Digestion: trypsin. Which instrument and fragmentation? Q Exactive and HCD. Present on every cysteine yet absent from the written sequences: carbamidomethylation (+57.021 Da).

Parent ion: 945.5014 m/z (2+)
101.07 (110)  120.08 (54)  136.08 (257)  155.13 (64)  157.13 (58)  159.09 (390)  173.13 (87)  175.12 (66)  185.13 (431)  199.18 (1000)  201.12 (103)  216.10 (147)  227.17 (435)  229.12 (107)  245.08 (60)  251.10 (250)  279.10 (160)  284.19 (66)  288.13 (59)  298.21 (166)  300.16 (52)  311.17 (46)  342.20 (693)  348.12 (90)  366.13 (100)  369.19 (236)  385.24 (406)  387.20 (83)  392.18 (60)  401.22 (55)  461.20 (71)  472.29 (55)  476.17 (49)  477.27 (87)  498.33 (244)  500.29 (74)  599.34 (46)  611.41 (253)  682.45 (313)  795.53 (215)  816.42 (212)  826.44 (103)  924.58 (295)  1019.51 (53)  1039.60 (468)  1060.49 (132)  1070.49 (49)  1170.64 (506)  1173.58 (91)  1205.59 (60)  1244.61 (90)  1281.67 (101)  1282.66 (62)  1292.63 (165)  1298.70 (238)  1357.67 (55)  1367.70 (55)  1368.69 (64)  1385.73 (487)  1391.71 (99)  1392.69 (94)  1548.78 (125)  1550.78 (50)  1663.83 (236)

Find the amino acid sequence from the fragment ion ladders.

For the precursor at m/z 945.5014 in charge state 2+, the neutral mass is 1888.988 Da.

For the y series, read from the C-terminus and start from water plus a proton (19.018):
y1 185.13: +166.11 = R(+10.01)
y2 298.21: +113.08 = L/I
y3 385.24: +87.03 = S
y4 498.33: +113.09 = L/I
y5 611.41: +113.08 = L/I
y6 682.45: +71.04 = A
y7 795.53: +113.08 = L/I
y8 924.58: +129.05 = E
y9 1039.60: +115.02 = D
y10 1170.64: +131.04 = M
y11 1298.70: +128.06 = Q
y12 1385.73: +87.03 = S
y13 1548.78: +163.05 = Y
Taking the last y ion from MH+ leaves 341.22 = a gap of unknown composition

b-ion ladder, read starting at the N-terminus, from a single proton (1.007):
b2 227.17: +226.16 = a mass that would fit L/I + L/I
b3 342.20: +115.03 = D

From these steps alone: <gap 226.16>DYSQMDELALLSLR(+10.01). Read L as L or I.

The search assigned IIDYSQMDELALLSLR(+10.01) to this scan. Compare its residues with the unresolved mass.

226.16 = II (calculated 226.168)
The whole peptide comes to 1888.984 Da, against 1888.988 measured.

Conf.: near certain
Labelled peaks:
101.07,imm(Q)
136.08,imm(Y)
173.13,internal-LS-CO
185.13,y1+
199.18,a2+
201.12,internal-LS
216.10,internal-SQ
227.17,b2+
229.12,internal-ID
245.08,internal-DE
251.10,internal-YS
279.10,internal-DY
298.21,y2+
342.20,b3+
348.12,internal-DYS-H2O
366.13,internal-DYS
385.24,y3+
392.18,internal-IDY
498.33,y4+
611.41,y5+
682.45,y6+
795.53,y7+
924.58,y8+
1039.60,y9+
1170.64,y10+
1281.67,y11-NH3+
1298.70,y11+
1385.73,y12+
1548.78,y13+
1663.83,y14+